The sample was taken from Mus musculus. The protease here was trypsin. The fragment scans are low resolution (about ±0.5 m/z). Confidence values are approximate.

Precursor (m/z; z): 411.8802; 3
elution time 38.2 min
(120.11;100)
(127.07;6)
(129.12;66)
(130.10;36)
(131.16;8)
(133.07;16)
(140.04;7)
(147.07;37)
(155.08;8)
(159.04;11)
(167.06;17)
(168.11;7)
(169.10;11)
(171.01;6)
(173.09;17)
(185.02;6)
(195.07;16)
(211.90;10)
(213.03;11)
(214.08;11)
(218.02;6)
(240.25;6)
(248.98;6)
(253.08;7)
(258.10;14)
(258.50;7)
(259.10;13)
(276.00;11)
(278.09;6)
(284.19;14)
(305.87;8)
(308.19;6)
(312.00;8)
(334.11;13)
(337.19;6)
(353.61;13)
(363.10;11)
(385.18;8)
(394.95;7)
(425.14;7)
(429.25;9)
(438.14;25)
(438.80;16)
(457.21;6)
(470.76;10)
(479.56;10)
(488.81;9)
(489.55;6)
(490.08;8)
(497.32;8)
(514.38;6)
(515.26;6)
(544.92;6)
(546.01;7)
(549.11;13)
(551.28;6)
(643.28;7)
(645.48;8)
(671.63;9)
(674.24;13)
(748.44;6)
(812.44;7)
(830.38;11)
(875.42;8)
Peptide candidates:
1) QETGLRLC[+57.0215]EK 0.99
Calculated monoisotopic mass: 1232.6183 Da
Bonds covered: 6 of 9
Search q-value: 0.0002
Taxon: Mus musculus
Precursor neutral mass: 1232.619 Da
Stretches of unproven order: Q1-E2, G4-L5, L7-C8
Peak identities: [(129.12, "y1-H2O"), (147.07, "y1"), (258.10, "b2 or y2-H2O"), (276.00, "y2"), (334.11, "b6-H2O++"), (353.61, "y5++"), (429.25, "y7-H2O++"), (438.14, "y7++"), (470.76, "b8-H2O++"), (479.56, "b8++ or y8-H2O++"), (488.81, "y8++"), (549.11, "y4"), (875.42, "y7")]